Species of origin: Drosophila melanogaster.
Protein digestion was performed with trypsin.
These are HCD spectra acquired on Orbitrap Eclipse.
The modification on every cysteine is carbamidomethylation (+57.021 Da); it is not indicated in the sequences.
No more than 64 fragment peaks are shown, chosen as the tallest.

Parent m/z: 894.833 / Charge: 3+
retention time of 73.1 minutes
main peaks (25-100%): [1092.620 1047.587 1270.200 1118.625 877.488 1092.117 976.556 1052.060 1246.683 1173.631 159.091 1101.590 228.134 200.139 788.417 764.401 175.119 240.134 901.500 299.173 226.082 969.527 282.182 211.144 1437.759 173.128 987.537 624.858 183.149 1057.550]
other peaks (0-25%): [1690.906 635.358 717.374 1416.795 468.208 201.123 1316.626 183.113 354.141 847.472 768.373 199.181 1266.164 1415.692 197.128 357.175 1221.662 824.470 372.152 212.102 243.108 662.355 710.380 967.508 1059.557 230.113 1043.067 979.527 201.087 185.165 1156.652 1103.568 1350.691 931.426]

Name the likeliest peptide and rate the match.
ENQKPLLGICLGLQAAVIEFARNK (very high, 99%)

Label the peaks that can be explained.
y5 635.36
y6 764.40
y7 877.49
y8 976.56
y9 1047.59
y10 1118.63
y11 1246.68
y13 1416.80
y20(2+) 1092.12
b3 372.15
b6 710.38
b12(2+) 662.36
y10-NH3 1101.59
b2-H2O 226.08
b3-H2O 354.14
int(GLQ) 299.17
y20(2+) iso1 1092.62

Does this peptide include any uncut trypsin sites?
The peptide has 1, after R22.

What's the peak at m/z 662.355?
At m/z 662.355: b12(2+), corresponding to the first 12 residues (ENQKPLLGICLG), charge 2+.

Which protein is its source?
CTP synthase (Ctps, Q9VUL1), residues 390 to 413.